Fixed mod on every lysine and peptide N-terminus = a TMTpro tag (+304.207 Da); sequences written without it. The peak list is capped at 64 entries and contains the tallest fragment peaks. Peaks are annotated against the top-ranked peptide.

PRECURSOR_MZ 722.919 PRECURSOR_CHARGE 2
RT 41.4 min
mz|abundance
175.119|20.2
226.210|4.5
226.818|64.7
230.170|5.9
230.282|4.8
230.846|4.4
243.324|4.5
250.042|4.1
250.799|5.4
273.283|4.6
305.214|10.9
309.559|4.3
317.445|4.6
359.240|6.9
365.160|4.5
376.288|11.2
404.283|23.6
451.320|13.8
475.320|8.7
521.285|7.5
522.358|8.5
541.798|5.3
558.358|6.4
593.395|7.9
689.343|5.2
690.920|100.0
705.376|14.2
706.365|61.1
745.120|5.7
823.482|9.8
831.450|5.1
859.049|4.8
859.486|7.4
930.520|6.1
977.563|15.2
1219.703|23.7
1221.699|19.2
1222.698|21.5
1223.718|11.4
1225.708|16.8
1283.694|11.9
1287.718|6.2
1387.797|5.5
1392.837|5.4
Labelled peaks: {"y1 +K": 451.320, "y2 +A": 522.358, "y3 +A": 593.395, "y5 +TE": 823.482, "y7++ +AM(ox)": 521.285, "b1 +V": 404.283, "b2 +A": 475.320, "y7-CH4SO": 977.563, "b3-CH4SO": 558.358, "b6-CH4SO": 859.486, "b7-CH4SO": 930.520, "a1": 376.288, "p-CH4SO++": 690.920, "intact tag": 305.214}
Peptide matches:
  VAM(ox)TEAAK: 0.99
Monoisotopic mass: 1443.8252 Da
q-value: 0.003
Order not shown by the fragments: T4-E5

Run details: Proteins were subjected to digestion with trypsin. MS/MS acquired on Orbitrap Fusion Lumos.